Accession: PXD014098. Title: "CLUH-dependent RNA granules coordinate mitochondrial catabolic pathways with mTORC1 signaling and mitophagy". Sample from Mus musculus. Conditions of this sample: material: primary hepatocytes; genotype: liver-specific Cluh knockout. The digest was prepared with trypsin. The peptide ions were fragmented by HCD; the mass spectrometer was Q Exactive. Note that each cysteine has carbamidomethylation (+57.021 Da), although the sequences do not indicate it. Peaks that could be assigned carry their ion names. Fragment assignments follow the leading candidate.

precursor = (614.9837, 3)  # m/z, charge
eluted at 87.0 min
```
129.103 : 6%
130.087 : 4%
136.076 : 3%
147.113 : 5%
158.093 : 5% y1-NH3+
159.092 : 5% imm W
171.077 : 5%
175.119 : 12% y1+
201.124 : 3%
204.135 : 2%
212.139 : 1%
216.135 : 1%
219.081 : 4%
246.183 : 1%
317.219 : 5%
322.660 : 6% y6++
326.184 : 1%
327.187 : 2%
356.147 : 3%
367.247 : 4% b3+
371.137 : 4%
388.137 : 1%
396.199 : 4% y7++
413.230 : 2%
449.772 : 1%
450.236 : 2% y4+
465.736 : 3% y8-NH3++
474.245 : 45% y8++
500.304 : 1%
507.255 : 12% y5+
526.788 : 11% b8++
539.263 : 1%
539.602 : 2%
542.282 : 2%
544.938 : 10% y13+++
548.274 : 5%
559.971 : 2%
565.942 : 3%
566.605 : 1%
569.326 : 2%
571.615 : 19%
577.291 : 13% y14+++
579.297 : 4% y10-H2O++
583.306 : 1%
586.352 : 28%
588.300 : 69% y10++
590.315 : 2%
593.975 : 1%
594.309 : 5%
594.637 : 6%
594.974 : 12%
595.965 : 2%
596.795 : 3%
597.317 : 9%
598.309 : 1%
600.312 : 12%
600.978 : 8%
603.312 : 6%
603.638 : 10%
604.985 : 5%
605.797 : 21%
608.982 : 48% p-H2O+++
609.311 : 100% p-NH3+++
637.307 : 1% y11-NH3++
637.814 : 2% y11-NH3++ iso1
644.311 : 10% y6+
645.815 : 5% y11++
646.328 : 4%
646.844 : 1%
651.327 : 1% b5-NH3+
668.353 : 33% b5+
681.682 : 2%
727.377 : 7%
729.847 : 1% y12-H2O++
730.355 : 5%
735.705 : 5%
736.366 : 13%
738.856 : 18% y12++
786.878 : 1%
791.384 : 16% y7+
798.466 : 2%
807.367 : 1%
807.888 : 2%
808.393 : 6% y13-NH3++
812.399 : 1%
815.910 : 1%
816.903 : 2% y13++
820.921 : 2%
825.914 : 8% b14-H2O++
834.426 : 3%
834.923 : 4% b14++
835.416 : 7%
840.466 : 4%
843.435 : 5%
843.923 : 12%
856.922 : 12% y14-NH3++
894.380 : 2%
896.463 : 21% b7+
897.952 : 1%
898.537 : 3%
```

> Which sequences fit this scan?
1. IPRWDLDRFHGTSSR | 99%